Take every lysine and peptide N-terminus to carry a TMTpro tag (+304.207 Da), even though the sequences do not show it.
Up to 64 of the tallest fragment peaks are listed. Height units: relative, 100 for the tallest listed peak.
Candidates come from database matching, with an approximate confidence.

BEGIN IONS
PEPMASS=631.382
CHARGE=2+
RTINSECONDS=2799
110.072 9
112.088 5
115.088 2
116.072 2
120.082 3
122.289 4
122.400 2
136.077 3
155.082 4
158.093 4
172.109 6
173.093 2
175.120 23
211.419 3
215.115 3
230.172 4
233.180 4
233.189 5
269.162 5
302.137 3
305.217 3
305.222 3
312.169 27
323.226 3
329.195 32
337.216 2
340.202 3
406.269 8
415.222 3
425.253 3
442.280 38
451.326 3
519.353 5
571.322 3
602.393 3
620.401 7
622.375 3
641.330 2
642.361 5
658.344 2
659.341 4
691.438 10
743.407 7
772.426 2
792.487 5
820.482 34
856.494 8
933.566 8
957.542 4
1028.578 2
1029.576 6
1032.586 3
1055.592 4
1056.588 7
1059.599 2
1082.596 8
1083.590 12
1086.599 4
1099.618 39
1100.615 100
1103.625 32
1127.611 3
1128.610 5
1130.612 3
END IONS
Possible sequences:
#1 TITAEIPGR, very high
Chemical formula: C49[13C]7H97N13[15N]2O17; Intensity explained: 45%; Cleavages seen: 7 of 8; Organism: Mus musculus; Observed mass: 1260.749 Da; Residues whose order the peaks leave open: P7-G8
Fragment matches: Imm-R-NH3 = 112.088, PG internal = 155.082, y(1)-NH3 = 158.093, TA internal = 173.093, y(1) = 175.120, y(2)-NH3 = 215.115, TAE internal = 302.137, intact tag = 305.217, y(3)-NH3 = 312.169, y(3) = 329.195, b(1) = 406.269, ITAE internal = 415.222, y(4)-NH3 = 425.253, y(4) = 442.280, b(2) = 519.353, y(5) = 571.322, b(3)-H2O = 602.393, b(3) = 620.401, precursor-H2O^2+ = 622.375, y(6) = 642.361, b(4) = 691.438, y(7) = 743.407, a(5) = 792.487, b(5) = 820.482, y(8) = 856.494, b(6) = 933.566

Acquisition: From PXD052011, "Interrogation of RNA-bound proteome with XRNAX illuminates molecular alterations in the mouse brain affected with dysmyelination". The sample derives from Mus musculus. Trizol phase separation; XRNAX interphase extraction after 254 nm UV crosslinking, silica purification, RNase A; trypsin digestion, on-column TMT labelling, high-pH fractionation; nano-LC PepMap C18, Q Exactive HF-X, HCD, data-dependent acquisition. The protein sample was treated with trypsin for digestion. These are HCD spectra acquired on Q Exactive HF-X.